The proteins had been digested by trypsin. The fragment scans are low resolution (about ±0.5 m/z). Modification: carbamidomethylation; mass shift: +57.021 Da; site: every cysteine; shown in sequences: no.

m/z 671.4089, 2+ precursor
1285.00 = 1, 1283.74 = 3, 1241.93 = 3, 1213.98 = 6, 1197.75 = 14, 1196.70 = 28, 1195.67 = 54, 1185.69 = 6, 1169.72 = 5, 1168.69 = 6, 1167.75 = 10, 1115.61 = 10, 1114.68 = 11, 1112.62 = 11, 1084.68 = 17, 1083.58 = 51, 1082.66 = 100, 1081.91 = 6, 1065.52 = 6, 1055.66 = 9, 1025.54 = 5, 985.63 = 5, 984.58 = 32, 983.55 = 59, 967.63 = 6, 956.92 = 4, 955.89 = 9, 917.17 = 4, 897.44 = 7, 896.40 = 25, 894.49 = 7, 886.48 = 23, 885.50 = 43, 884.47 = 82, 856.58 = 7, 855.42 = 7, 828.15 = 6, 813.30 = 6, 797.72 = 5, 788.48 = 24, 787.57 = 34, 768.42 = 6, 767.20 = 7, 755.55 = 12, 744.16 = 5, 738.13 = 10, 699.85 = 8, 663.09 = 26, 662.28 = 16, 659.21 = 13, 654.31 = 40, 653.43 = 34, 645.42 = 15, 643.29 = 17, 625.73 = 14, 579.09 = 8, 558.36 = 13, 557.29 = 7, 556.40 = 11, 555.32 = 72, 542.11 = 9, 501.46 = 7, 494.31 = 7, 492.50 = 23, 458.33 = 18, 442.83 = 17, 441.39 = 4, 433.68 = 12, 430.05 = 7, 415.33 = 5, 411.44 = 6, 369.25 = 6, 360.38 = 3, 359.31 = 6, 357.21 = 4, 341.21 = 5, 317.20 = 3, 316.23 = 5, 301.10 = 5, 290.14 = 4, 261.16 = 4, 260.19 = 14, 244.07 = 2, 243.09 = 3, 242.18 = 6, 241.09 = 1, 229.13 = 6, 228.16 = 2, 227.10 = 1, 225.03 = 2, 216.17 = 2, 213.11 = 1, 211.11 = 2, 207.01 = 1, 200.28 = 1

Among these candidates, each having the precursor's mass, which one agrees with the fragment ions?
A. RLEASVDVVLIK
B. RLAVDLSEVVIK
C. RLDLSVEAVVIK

(B)
The b and y ions that match come to 6 for A, 16 for B and 12 for C.

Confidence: firm
Peak assignments: 260.19 [y2]; 359.31 [y3]; 441.39 [y4-NH3]; 442.83 [b8^2 or y8-H2O^2]; 458.33 [y4]; 492.50 [b9^2 or y9-H2O^2]; 501.46 [y9^2]; 555.32 [b5]; 556.40 [b5 isotope]; 662.28 [precursor-H2O^2]; 755.55 [b7]; 787.57 [y7]; 884.47 [b8]; 885.50 [b8 isotope]; 983.55 [b9]; 984.58 [b9 isotope]; 1055.66 [y10-NH3]; 1065.52 [b10-NH3]; 1082.66 [b10]; 1083.58 [b10 isotope]; 1167.75 [a11 or y11-H2O]; 1185.69 [y11]; 1195.67 [b11]; 1196.70 [b11 isotope]